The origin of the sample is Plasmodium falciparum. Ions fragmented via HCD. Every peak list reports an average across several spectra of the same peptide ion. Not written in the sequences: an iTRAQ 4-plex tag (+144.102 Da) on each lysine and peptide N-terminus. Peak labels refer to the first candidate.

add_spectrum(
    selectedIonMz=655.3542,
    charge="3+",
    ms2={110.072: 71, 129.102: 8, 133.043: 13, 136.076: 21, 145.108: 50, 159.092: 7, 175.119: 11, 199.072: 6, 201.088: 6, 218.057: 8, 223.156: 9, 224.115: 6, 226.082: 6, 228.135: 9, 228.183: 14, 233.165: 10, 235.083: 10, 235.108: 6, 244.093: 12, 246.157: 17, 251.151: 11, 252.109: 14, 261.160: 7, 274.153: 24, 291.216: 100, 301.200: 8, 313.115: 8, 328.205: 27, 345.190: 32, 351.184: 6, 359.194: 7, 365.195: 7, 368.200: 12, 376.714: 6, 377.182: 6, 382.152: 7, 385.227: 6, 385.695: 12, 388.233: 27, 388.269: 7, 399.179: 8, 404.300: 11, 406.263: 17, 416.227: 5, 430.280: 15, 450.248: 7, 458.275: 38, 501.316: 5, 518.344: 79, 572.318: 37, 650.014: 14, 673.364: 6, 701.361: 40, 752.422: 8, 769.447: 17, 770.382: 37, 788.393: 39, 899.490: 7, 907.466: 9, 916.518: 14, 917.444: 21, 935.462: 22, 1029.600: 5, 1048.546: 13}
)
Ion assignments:
y1	291.22
y3	518.34
H immonium	110.07
whole tag	145.11
b5	701.36
b6	788.39
b3	458.28
b6-18	770.38
b4	572.32
b2	345.19
y2-17	388.23
y4(2+)	328.21
b1	274.15
b7	935.46
b7-18	917.44
y5	769.45
a1	246.16
a3	430.28
internal-NH	252.11
y6	916.52
b8	1048.55
internal-NE	244.09
internal-HL	251.15
internal-FL-28	233.17
internal-HL-28	223.16
a7	907.47
internal-LN	228.14
internal-FNH	399.18
y5-17	752.42
y6-17	899.49
internal-NHL	365.20
y6-17(2+)	450.25
internal-FL	261.16
internal-SF	235.11
a5	673.36
y5-17(2+)	376.71
y5(2+)	385.23
internal-NH-28	224.12
internal-NE-18	226.08
y7	1029.60
y3-17	501.32
Top candidate: EALNESFLFNHLNK, 99%
Mods: only the fixed ones